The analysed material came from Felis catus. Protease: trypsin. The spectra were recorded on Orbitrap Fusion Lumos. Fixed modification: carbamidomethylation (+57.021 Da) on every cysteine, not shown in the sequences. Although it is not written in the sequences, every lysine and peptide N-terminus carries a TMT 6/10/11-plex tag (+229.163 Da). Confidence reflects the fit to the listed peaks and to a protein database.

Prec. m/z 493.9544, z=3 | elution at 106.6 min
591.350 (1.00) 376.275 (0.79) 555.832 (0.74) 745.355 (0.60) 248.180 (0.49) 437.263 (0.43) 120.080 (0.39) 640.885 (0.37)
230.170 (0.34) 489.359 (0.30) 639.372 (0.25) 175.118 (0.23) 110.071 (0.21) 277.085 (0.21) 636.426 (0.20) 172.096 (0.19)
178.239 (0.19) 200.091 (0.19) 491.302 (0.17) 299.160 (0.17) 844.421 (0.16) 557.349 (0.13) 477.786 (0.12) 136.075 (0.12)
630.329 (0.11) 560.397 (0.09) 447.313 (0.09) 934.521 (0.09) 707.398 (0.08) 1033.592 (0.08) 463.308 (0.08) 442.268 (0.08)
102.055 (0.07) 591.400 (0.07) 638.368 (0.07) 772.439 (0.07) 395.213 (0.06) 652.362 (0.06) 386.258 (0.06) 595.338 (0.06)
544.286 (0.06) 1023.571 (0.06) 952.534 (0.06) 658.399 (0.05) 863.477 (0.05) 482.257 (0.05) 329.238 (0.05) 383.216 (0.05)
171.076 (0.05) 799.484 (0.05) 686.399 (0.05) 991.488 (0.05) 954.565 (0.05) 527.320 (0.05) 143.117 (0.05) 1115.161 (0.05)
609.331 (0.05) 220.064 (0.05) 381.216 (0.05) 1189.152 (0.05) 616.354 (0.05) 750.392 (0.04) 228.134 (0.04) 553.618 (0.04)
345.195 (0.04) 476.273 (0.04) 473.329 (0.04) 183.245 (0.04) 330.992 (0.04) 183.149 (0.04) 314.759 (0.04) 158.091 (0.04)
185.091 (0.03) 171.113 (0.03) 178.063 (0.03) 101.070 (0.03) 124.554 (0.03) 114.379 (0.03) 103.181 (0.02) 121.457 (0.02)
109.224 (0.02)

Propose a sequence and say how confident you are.
#1 GVEDDVFIK, very likely, 95%

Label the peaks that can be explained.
{"376.275": "y1", "745.355": "b5", "120.080": "immonium F", "230.170": "intact tag", "489.359": "y2", "636.426": "y3", "844.421": "b6", "630.329": "b4", "102.055": "immonium E", "386.258": "b2", "991.488": "b7"}

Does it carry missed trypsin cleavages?
None.